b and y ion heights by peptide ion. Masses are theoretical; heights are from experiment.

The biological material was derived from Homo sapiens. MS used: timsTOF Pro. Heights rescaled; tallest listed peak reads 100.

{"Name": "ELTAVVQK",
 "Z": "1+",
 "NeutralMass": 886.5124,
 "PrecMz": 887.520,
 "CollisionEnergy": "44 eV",
 "peak_list": [[758.48,100,"y7"],[741.41,53,"b7"],[645.39,78,"y6"],[613.36,74,"b6"],[544.35,65,"y5"],[514.29,93,"b5"],[473.31,75,"y4"],[415.22,70,"b4"],[374.24,77,"y3"]]}

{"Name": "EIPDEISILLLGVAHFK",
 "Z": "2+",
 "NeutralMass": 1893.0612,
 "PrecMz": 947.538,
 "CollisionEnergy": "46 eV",
 "peak_list": [[1197.74,22,"y11"],[1010.54,34,"b9"],[997.62,67,"y9"],[897.46,14,"b8"],[884.54,78,"y8"],[784.37,49,"b7"],[771.45,100,"y7"],[658.37,100,"y6"],[601.35,62,"y5"],[584.26,36,"b5"],[455.21,67,"b4"],[431.24,78,"y3"]]}

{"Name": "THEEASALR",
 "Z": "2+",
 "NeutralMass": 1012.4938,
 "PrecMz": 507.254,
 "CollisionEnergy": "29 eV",
 "peak_list": [[912.45,46,"y8"],[775.39,100,"y7"],[726.31,7,"b7"],[646.35,64,"y6"],[517.31,47,"y5"],[446.27,30,"y4"],[368.16,65,"b3"],[239.11,78,"b2"]]}

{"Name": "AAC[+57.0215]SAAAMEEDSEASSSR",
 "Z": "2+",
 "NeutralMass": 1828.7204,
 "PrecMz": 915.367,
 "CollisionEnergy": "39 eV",
 "peak_list": [[1440.59,39,"y14"],[1369.55,18,"y13"],[1323.48,52,"b13"],[1298.52,33,"y12"],[1227.48,17,"y11"],[1096.44,41,"y10"],[992.38,47,"b10"],[967.40,37,"y9"],[838.35,26,"y8"],[723.33,46,"y7"],[603.26,100,"b7"],[532.22,42,"b6"],[507.25,38,"y5"],[461.18,63,"b5"],[436.22,27,"y4"],[390.14,65,"b4"],[349.18,75,"y3"],[303.11,59,"b3"]]}